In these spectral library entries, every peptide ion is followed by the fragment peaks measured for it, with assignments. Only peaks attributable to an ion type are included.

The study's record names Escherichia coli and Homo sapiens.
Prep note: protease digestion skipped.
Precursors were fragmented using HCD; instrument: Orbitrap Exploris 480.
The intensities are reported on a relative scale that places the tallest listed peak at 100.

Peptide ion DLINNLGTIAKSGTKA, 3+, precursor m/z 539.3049
200.139 13 y2-H2O
201.123 100 a2
211.109 3 b2-H2O
218.152 5 y2
229.119 28 b2
342.175 17 internal INN
463.251 10 y5
467.273 7 y10(2+)
523.814 5 y11(2+)
572.326 4 y12-NH3(2+)
573.338 6 y6-H2O
580.834 9 y12(2+)
591.345 9 y6
612.331 4 b12-NH3(2+)
628.854 5 y13-H2O(2+)
629.347 10 y13-NH3(2+)
637.856 19 y13(2+)
662.383 17 y7
685.387 3 y14-H2O(2+)
685.887 5 y14-NH3(2+)
694.401 14 y14(2+)
775.472 11 y8
876.514 9 y9
915.532 5 y10-H2O
933.536 42 y10
1046.619 9 y11
1160.664 4 y12
Estimated confidence: 0.99

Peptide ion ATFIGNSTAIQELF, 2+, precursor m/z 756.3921
120.081 100 Imm-F
155.082 10 b2-H2O
166.086 44 y1
173.092 12 b2
279.171 26 y2
302.150 50 b3-H2O
320.161 13 b3
371.193 23 internal IQE
433.248 9 b4
518.260 9 y4-H2O
604.307 7 b6
673.321 7 b7-H2O
674.316 7 b7-NH3
691.345 11 b7
774.384 10 b8-H2O
775.371 6 b8-NH3
792.392 8 b8
845.414 28 b9-H2O
846.406 22 b9-NH3
863.427 25 b9
958.494 13 b10-H2O
976.518 12 b10
1104.559 7 b11
1216.599 6 b12-NH3
1233.621 10 b12
Estimated confidence: 0.99

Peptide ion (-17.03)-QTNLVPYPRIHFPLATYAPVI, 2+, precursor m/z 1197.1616
110.072 10 Imm-H
120.081 30 Imm-F
136.076 18 Imm-Y
169.098 11 internal AP
169.134 42 internal VP-CO
183.150 8 internal PL-CO
197.129 63 internal VP
211.145 7 internal PL
231.171 9 y2
268.167 10 internal APV
282.182 11 internal PLA
309.120 9 b3-H2O
327.130 46 b3
328.223 69 y3
383.229 5 internal PLAT
399.262 19 y4
412.220 54 a4
440.214 100 b4
511.289 8 a5
539.282 30 b5
546.294 5 internal PLATY
617.330 16 internal PLATYA
651.851 13 b11(2+)
725.386 18 b12(2+)
830.445 14 b14(2+)
830.953 19 b14(2+)+i
865.971 27 b15(2+)
907.493 54 b16-H2O(2+)
916.495 17 b16(2+)
928.022 7 y16(2+)
944.540 7 y9
989.024 18 b17-H2O(2+)
989.524 26 b17-NH3(2+)
998.037 15 b17(2+)
1024.548 7 b18-H2O(2+)
1033.554 49 b18(2+)
1131.612 7 b20(2+)
1165.631 8 b10
1188.146 6 precursor-H2O(2+)
1302.692 27 b11
1421.761 20 a12
1449.763 61 b12
1594.916 6 y14
1730.935 7 b15
1855.036 30 y16
1995.017 8 b17
2066.085 25 b18
Estimated confidence: 0.90